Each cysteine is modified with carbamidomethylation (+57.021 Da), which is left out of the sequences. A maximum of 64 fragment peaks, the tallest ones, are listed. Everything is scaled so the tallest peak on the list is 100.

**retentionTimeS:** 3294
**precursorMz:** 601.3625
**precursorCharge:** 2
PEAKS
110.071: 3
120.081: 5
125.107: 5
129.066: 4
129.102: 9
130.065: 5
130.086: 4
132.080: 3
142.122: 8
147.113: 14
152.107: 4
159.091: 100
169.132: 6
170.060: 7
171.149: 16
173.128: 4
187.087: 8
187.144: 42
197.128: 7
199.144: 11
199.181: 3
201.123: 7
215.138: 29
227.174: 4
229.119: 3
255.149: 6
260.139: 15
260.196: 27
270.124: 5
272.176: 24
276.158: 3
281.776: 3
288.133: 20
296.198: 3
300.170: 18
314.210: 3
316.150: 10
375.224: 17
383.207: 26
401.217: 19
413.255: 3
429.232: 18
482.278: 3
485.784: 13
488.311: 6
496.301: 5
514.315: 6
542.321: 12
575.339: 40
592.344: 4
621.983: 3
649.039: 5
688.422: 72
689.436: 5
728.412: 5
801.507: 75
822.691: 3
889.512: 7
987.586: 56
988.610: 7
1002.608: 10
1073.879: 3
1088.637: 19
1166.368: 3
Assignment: LTWLLSIDLK (confidence 99%)
Modified residues: none; Elemental formula: C58H96N12O15; Precursor error: -1.1 ppm; Explained intensity: 79%; Backbone bonds with an ion: 9 of 9; Source protein: Steroidogenic acute regulatory protein, mitochondrial (STAR, P49675); Protein positions: 239-248; Precursor neutral mass: 1200.710 Da
Fragment ions:
147.11: y1
260.20: y2
375.22: y3
488.31: y4
575.34: y5
688.42: y6
801.51: y7
987.59: y8
1088.64: y9
215.14: b2
401.22: b3
129.10: y1-H2O
130.09: y1-NH3
485.78: y8-NH3^2
197.13: b2-H2O
383.21: b3-H2O
187.14: a2
173.13: int(LS-CO)
199.18: int(LL-CO)
201.12: int(LS)
227.17: int(LL)
229.12: int(ID)
260.14: int(TW-CO)
270.12: int(TW-H2O)
272.18: int(WL-CO)
288.13: int(TW)
300.17: int(WL)
316.15: int(SID)
413.26: int(WLL)
429.23: int(LSID)
159.09: imm W

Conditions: The sample under study is from Homo sapiens. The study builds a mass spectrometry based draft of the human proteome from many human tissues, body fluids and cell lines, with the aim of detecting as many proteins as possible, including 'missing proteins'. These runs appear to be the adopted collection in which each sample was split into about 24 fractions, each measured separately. Enzyme: trypsin. Peptide fragmentation: HCD.